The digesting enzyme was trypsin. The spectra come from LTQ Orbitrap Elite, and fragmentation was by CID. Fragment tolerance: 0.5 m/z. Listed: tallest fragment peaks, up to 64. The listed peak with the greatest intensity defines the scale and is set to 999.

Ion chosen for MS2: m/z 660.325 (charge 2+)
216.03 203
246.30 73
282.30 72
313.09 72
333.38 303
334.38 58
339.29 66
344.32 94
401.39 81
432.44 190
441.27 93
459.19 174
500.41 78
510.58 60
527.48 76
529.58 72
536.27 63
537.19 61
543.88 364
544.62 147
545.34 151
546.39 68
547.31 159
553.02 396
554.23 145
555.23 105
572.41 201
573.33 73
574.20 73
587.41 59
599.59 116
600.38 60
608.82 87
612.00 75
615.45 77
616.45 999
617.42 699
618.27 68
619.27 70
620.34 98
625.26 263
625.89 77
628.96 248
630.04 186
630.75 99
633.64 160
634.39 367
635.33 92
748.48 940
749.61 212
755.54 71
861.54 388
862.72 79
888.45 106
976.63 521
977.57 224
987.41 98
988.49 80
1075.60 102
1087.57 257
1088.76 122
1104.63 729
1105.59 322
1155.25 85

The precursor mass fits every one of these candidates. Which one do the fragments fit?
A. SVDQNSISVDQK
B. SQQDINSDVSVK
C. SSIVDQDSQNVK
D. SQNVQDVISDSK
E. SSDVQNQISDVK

SQQDINSDVSVK, labeled B. Matched ions (b and y): 2 for A, 17 for B, 4 for C, 4 for D and 3 for E.

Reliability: very high
Fragment matches:
y2 +VK 246.30
y3 +S 333.38
y4 +V 432.44
y5 +D 547.31
y6 +S 634.39
y7 +N 748.48
y8 +I 861.54
y9 +D 976.63
y10 +Q 1104.63
y10^2 553.02
b2 +SQ 216.03
b3 +Q 344.32
b4 +D 459.19
b5 +I 572.41
b8 +NSD 888.45
b9 +V 987.41
y10-NH3 1087.57
b4-H2O 441.27
b7-H2O 755.54
b5 isotope 573.33
y6 isotope 635.33
y7 isotope 749.61
y8 isotope 862.72
y9 isotope 977.57
y10-NH3 isotope 1088.76
y10 isotope 1105.59